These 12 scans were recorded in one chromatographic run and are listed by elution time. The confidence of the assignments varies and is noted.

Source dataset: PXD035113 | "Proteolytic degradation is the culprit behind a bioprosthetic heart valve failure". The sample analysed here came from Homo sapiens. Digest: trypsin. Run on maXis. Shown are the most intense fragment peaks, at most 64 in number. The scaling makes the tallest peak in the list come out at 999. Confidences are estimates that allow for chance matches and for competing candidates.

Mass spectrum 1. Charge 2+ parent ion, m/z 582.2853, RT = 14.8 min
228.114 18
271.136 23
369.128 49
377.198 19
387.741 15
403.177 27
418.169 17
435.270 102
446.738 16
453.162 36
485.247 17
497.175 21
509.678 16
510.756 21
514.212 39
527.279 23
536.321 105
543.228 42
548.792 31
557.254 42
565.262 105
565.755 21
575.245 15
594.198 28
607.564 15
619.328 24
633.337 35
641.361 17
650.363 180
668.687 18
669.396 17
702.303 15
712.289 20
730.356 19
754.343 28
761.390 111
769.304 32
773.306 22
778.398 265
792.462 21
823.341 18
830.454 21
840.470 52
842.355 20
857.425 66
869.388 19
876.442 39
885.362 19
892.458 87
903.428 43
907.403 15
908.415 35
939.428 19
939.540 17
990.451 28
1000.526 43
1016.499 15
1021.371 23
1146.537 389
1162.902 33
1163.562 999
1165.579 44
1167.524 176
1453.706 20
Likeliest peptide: C(+57.02)KNQ(-17.03)NTFLR - 0.60 or C(+57.02)KN(-17.03)QNTFLR - 0.05
Peak labels under the best match: 435.270 -> y3 +FLR | 536.321 -> y4 +T | 650.363 -> y5 +N | 761.390 -> y6 +Q(-17.03) | 403.177 -> b3 +C(+57.02)KN | 514.212 -> b4 +Q(-17.03) | 633.337 -> y5-NH3 | 857.425 -> y7-H2O | 497.175 -> b4-NH3 | 1163.562 -> prec

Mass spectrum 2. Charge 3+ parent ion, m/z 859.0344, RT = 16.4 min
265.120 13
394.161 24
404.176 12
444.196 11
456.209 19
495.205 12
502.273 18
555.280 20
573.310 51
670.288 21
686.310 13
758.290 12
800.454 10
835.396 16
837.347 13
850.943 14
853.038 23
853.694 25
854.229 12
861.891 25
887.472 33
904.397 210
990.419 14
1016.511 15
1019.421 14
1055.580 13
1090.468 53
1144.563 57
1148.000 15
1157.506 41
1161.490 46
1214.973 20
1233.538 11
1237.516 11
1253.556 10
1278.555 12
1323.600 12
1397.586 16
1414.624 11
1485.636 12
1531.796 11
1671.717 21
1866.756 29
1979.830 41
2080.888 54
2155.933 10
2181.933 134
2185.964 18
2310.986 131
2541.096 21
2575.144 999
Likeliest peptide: TYETTLEK(+57.02)C(+57.02)C(+57.02)AAADPHEC(+57.02)YAK - 0.50 or TYETTLE(+57.02)KC(+57.02)C(+57.02)AAADPHEC(+57.02)YAK - 0.20
Peak labels under the best match: 670.288 -> y5 | 404.176 -> y6(2+) +H | 904.397 -> y7 +P | 1019.421 -> y8 +D | 1090.468 -> y9 +A | 1161.490 -> y10 +A | 1866.756 -> y15 | 1979.830 -> y16 +L | 990.419 -> y16(2+) | 2080.888 -> y17 +T | 2181.933 -> y18 +T | 2310.986 -> y19 +E | 1237.516 -> y20(2+) +Y | 265.120 -> b2 +TY | 394.161 -> b3 +E | 495.205 -> b4 +T | 1414.624 -> b11 | 1485.636 -> b12 +A | 1671.717 -> b14 +AD | 1214.973 -> b20(2+) | 444.196 -> y7-NH3(2+) | 1397.586 -> b11-NH3 | 853.038 -> prec-H2O(3+) | 758.290 -> int(PHEC(+57.02)YA)

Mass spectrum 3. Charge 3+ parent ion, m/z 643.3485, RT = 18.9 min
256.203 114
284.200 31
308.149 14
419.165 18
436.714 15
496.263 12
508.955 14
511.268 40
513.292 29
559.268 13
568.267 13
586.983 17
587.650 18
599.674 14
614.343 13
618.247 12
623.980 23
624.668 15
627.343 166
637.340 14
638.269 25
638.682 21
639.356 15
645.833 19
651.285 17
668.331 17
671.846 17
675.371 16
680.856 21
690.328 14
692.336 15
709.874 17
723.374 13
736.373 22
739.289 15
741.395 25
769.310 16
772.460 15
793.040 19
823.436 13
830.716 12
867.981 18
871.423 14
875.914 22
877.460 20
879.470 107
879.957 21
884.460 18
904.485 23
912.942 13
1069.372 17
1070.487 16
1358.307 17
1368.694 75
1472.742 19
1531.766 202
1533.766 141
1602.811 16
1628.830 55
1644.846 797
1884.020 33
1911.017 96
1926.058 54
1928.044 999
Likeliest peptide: (+57.02)-LLIYDNNKRPSGIPDR - 0.70
Peak labels: 741.395 -> y7 | 513.292 -> y9(2+) +KR | 627.343 -> y11(2+) +NN | 1368.694 -> y12 +D | 1531.766 -> y13 +Y | 1644.846 -> y14 +I | 879.470 -> y15(2+) +L | 284.200 -> b2 +(+57.02)-LL | 675.371 -> b5 +IYD | 877.460 -> b15(2+) | 723.374 -> y7-H2O | 256.203 -> a2 | 637.340 -> prec-H2O(3+) | 1928.044 -> prec

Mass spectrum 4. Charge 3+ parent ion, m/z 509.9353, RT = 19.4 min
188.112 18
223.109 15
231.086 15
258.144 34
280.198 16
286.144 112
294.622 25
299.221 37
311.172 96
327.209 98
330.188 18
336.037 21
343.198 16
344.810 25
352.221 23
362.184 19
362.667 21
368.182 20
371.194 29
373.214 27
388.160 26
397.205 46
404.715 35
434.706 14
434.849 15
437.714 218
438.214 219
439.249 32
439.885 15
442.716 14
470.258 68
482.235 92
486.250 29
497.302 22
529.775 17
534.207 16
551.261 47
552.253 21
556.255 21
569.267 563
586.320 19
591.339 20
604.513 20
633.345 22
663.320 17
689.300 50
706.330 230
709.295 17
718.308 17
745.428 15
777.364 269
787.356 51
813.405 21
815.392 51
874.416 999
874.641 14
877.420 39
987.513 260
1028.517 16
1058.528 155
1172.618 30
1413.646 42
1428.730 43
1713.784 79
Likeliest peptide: VDAALALPAHSYSGR - 0.99
Backbone bonds with an ion: 10 of 14
Peak labels: 482.235 -> y4 | 569.267 -> y5 +S | 706.330 -> y6 +H | 777.364 -> y7 +A | 874.416 -> y8 +P | 437.714 -> y8(2+) | 987.513 -> y9 +L | 1058.528 -> y10 +A | 529.775 -> y10(2+) | 586.320 -> y11(2+) +L | 1428.730 -> y14 +DAA | 286.144 -> b3 +VDA | 470.258 -> b5 +AL | 551.261 -> y5-H2O | 689.300 -> y6-NH3 | 258.144 -> a3 | 371.194 -> int(DAAL) | 556.255 -> int(PAHSY) | 438.214 -> y8(2+) iso1

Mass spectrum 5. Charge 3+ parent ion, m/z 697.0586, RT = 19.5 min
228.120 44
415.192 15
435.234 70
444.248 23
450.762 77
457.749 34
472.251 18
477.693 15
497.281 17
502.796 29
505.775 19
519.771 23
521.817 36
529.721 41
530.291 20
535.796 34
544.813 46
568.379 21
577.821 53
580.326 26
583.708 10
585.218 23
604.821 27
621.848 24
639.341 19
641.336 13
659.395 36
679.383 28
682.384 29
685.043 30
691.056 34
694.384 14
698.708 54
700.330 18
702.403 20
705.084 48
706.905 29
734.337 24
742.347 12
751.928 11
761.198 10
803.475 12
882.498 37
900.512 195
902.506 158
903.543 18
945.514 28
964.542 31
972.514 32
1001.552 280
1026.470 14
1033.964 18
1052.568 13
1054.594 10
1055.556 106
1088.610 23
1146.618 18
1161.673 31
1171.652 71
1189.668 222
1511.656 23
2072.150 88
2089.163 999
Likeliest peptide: (+57.02)-YTKKVPQVSTPTLVEVSR - 0.25 or YTKK(+57.02)VPQVSTPTLVEVSR - 0.05 or YTK(+57.02)KVPQVSTPTLVEVSR - 0.05
Peak labels under the best match: 702.403 -> y6 | 803.475 -> y7 +T | 900.512 -> y8 +P | 450.762 -> y8(2+) | 1001.552 -> y9 +T | 902.506 -> b7 | 1088.610 -> b9 +VS | 544.813 -> b9(2+) | 1189.668 -> b10 +T | 694.384 -> b12(2+) +PT | 472.251 -> y4-H2O | 882.498 -> y8-H2O | 659.395 -> b5-H2O | 535.796 -> b9-H2O(2+) | 1171.652 -> b10-H2O | 691.056 -> prec-H2O(3+) | 2089.163 -> prec

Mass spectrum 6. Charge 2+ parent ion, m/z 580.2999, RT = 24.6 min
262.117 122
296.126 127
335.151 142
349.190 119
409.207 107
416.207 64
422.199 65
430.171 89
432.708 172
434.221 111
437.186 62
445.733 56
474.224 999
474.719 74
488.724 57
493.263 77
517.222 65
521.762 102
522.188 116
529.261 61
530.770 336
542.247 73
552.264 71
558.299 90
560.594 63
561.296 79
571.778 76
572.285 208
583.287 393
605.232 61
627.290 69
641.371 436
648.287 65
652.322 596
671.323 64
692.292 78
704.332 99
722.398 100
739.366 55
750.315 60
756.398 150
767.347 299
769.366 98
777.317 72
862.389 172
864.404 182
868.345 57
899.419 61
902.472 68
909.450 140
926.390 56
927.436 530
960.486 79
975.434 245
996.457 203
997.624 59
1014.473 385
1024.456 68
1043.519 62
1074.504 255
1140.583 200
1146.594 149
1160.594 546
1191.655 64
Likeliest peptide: VLT(-18.01)PDAFVC(+57.02)R - 0.90
Backbone bonds with an ion: 7 of 9
Peak labels: 335.151 -> y2 +C(+57.02)R | 434.221 -> y3 +V | 652.322 -> y5 +AF | 767.347 -> y6 +D | 864.404 -> y7 +P | 432.708 -> y7(2+) | 474.224 -> y8(2+) +T(-18.01) | 530.770 -> y9(2+) +L | 416.207 -> y3-H2O | 750.315 -> y6-NH3 | 521.762 -> y9-H2O(2+) | 561.296 -> b6-H2O | 571.778 -> prec-NH3(2+) | 296.126 -> int(T(-18.01)PD) | 409.207 -> int(LT(-18.01)PD)

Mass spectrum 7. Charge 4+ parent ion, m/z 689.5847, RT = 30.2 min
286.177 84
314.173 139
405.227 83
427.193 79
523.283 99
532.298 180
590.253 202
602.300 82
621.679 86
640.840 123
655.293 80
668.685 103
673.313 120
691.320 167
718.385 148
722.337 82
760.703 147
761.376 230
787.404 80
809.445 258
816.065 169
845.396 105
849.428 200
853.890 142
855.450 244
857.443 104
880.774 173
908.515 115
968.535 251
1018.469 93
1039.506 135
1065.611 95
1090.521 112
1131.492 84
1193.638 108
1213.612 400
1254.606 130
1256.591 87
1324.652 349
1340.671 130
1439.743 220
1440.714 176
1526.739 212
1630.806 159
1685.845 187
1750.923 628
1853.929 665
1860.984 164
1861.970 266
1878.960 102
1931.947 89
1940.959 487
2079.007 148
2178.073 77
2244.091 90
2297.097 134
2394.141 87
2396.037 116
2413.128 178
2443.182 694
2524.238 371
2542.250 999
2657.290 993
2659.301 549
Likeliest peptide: VDVYTTHSP(+15.99)AGTSVQ(-17.03)NMLHWSQAVK - 0.25 or VDVYTTH(+15.99)SPAGTSVQ(-17.03)NMLHWSQAVK - 0.15
Peak labels under the best match: 718.385 -> y6 | 855.450 -> y7 +H | 968.535 -> y8 +L | 1213.612 -> y10 +NM | 1324.652 -> y11 +Q(-17.03) | 2178.073 -> y20 | 314.173 -> b3 +VDV | 2524.238 -> y23-NH3 | 286.177 -> a3

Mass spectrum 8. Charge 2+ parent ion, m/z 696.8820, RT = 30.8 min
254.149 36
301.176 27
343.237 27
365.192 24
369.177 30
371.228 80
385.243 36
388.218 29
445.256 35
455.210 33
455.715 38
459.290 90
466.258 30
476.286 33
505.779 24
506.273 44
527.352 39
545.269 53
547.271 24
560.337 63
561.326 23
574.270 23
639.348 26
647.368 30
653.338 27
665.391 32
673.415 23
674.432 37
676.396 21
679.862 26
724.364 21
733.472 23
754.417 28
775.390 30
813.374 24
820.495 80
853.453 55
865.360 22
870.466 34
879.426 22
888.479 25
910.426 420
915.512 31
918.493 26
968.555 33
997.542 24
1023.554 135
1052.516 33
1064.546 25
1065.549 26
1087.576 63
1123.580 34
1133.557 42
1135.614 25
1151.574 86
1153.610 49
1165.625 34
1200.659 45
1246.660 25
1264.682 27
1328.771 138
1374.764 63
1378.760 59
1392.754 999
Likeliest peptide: Q(-17.03)KEGFFLTAQLK - 0.40 or KLSFYYLIM(+15.99)AK - 0.25
Peak labels under the best match: 459.290 -> y4 | 560.337 -> y5 +T | 673.415 -> y6 +L | 820.495 -> y7 +F | 1153.610 -> y10 +EGF | 369.177 -> b3 +Q(-17.03)KE | 1133.557 -> b10 | 1246.660 -> b11 +L | 371.228 -> y3-NH3 | 1135.614 -> y10-H2O | 1264.682 -> y11-NH3 | 1392.754 -> prec

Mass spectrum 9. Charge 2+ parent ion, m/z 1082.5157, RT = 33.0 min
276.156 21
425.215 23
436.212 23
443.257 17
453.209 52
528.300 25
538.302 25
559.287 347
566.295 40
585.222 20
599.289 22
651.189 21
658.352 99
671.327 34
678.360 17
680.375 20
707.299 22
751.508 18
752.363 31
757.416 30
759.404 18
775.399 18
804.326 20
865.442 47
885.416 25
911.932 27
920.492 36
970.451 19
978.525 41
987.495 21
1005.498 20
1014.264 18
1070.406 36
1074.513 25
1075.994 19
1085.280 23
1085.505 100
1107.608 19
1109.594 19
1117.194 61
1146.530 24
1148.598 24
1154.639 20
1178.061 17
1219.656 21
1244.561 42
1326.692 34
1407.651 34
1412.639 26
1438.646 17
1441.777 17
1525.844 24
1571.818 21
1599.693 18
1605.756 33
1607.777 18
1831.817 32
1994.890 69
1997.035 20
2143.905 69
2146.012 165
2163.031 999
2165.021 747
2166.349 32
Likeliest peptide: (+57.02)-LGQSLDC(+57.02)NAEVYVVPWEK - 0.35
Peak labels: 276.156 -> y2 +EK | 559.287 -> y4 +PW | 658.352 -> y5 +V | 757.416 -> y6 +V | 920.492 -> y7 +Y | 1148.598 -> y9 +EV | 1219.656 -> y10 +A | 671.327 -> b6 | 1244.561 -> b11 | 1605.756 -> b14 +YVV | 566.295 -> y9-NH3(2+) | 425.215 -> b4-H2O | 538.302 -> b5-H2O

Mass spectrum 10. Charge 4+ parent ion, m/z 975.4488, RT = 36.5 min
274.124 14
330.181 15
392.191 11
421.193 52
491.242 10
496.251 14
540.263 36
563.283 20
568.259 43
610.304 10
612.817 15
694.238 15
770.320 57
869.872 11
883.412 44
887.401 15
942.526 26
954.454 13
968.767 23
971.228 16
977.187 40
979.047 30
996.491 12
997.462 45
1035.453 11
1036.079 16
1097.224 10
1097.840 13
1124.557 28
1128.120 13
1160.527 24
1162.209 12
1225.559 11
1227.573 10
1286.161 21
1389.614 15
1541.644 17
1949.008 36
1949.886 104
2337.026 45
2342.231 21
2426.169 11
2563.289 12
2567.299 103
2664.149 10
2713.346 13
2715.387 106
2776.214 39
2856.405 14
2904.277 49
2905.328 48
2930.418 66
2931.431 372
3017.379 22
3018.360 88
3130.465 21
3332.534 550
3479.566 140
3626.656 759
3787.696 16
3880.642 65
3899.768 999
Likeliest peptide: MNIEVGNISYTGAIISWSSSEPC(+57.02)LEDYYHIMYR - 0.50
Peak labels: 1160.527 -> y8 | 1389.614 -> y23(2+) | 3017.379 -> b27 | 1949.886 -> prec(2+)

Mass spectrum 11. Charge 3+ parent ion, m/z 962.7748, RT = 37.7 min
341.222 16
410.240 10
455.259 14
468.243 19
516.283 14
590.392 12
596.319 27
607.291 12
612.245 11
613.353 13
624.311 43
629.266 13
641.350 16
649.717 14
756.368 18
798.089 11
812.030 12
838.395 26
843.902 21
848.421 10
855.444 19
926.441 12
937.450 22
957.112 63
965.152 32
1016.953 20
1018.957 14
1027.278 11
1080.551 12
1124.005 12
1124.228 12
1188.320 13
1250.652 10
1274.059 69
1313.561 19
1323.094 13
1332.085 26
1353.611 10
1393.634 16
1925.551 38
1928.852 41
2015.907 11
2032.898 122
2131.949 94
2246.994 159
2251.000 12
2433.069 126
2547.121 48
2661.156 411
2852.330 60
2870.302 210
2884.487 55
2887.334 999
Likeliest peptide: no reliable match

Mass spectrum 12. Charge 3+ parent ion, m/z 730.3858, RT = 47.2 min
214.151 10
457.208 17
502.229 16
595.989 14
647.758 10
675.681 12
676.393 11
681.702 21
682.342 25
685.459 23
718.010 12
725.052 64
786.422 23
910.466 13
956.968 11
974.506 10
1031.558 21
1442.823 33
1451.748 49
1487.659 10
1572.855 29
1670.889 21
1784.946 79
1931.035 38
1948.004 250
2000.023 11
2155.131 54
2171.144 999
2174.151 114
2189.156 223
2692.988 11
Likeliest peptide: QLYNVEATSYALLALLQLK, carrying a calcium ion in place of two protons (+37.947 Da) at an undetermined site - 0.40
Peak labels: 685.459 -> y6 | 786.422 -> y14(2+) | 1670.889 -> y15 +V | 1784.946 -> y16 +N | 1948.004 -> y17 +Y | 974.506 -> y17(2+) | 502.229 -> b4-NH3 | 1487.659 -> b13-NH3 | 2189.156 -> prec